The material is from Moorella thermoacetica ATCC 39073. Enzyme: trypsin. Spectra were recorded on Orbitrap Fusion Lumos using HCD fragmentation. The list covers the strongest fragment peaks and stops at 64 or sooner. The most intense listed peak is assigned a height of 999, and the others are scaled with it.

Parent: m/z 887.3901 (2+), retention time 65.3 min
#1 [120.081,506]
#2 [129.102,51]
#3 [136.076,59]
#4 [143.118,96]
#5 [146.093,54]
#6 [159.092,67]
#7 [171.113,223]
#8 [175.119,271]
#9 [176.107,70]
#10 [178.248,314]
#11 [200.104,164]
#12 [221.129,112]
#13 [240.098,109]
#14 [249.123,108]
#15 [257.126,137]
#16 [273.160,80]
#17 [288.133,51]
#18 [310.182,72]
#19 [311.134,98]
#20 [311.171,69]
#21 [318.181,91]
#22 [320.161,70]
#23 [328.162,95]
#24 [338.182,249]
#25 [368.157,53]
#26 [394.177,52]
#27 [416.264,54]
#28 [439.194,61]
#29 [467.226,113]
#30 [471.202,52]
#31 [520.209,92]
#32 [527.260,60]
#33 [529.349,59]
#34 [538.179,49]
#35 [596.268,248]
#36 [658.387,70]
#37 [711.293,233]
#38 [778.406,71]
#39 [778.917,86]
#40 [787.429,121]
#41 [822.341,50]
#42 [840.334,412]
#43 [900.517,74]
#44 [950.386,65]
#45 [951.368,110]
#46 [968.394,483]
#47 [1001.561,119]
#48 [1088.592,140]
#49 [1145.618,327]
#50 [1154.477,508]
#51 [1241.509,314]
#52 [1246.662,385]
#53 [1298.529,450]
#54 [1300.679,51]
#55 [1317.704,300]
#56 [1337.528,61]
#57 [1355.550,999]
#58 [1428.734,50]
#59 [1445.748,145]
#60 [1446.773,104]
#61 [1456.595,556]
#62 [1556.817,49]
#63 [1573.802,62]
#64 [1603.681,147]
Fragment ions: y11 = 1355.550, y12 = 1456.595, y8 = 1154.477, Imm-F = 120.081, y7 = 968.394, y10 = 1298.529, y6 = 840.334, y9 = 1241.509, y1 = 175.119, y2 = 338.182, y4 = 596.268, y5 = 711.293, b2 = 171.113, y3 = 467.226, int(FT-CO) = 221.129, y7-NH3 = 951.368, int(FT) = 249.123, a2 = 143.118, b3 = 318.181, int(AFT) = 320.161, Imm-W = 159.092, y7-H2O = 950.386, y11-H2O = 1337.528, Imm-Y = 136.076
Peptide call: VAFTGGSWQEDEEYR
Match confidence: secure, 99%
Runners-up: none
Calculated mass: 1772.7642 Da
Precursor mass error: +0.8 ppm
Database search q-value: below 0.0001
Source protein: Formylmethanofuran dehydrogenase, subunit E (Moth_1467, Q2RIG2)
Species: Moorella thermoacetica
Precursor neutral mass: 1772.766 Da
Stretches of unproven order: V1-A2
Another precursor seems to contribute: AQQQATGSTIEELAAVR [z=2] - b2 = 200.104, b3 = 328.162, y4 = 416.264, b5 = 527.260, y5 = 529.349, y6 = 658.387, y7 = 787.429, y8 = 900.517, y9 = 1001.561, y10 = 1088.592, y11 = 1145.618, y12 = 1246.662, y13 = 1317.704